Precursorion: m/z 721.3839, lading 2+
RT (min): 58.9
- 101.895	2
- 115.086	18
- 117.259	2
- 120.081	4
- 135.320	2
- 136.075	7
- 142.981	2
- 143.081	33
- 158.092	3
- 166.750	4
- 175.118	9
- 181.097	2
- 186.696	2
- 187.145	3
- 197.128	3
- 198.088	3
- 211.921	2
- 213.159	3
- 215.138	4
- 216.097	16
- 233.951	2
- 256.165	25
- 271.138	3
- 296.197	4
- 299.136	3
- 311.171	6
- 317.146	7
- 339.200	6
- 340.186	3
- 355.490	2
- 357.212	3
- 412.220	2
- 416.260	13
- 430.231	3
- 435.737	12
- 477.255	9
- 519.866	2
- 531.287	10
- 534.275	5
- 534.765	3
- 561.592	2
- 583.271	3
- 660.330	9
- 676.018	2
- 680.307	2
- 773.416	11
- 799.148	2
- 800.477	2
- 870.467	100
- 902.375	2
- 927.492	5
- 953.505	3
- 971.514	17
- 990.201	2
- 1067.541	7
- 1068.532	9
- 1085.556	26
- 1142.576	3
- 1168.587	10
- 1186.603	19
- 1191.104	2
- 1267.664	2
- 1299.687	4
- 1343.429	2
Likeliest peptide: (+43.01)-VLTNTPLEDQLR
ID confidence: 99%
Next best: n/a
Chemical formula: C61H104N18O22
Calculated monoisotopic mass: 1440.7573 Da
Precursor mass error: -2.8 ppm
Share of listed intensity explained: 83%
Protein match: Ubiquitin-like modifier-activating enzyme 1 (UBA1, P22314)
Protein positions: 163-174
Organism: Homo sapiens
Peak annotations: {"a1": 115.09, "b1": 143.08, "y1-NH3": 158.09, "y1": 175.12, "int LT-CO": 187.15, "int LT-H2O": 197.13, "int TN-H2O": 198.09, "int LT": 215.14, "int TN": 216.10, "b2": 256.17, "int TNT-H2O": 299.14, "int TNT": 317.15, "b3-H2O": 339.20, "int PLE": 340.19, "b3": 357.21, "y3": 416.26, "int LTNT": 430.23, "y7 2+": 435.74, "y8-H2O 2+": 477.26, "y4": 531.29, "y9-H2O 2+": 534.28, "y9-NH3 2+": 534.77, "int PLEDQ": 583.27, "y5": 660.33, "y6": 773.42, "y7": 870.47, "y8-H2O": 953.51, "y8": 971.51, "y9-H2O": 1067.54, "y9-NH3": 1068.53, "y9": 1085.56, "y10-H2O": 1168.59, "y10": 1186.60, "y11": 1299.69}

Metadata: The sample originates from Homo sapiens. Sample conditions: clinical group: histologically normal; time: adult; material: liver; extract: basic reversed-phase peptide fractionation; method: basic reversed-phase fractionation, LTQ Orbitrap Velos; fraction: 10. Fragmentation technique: HCD.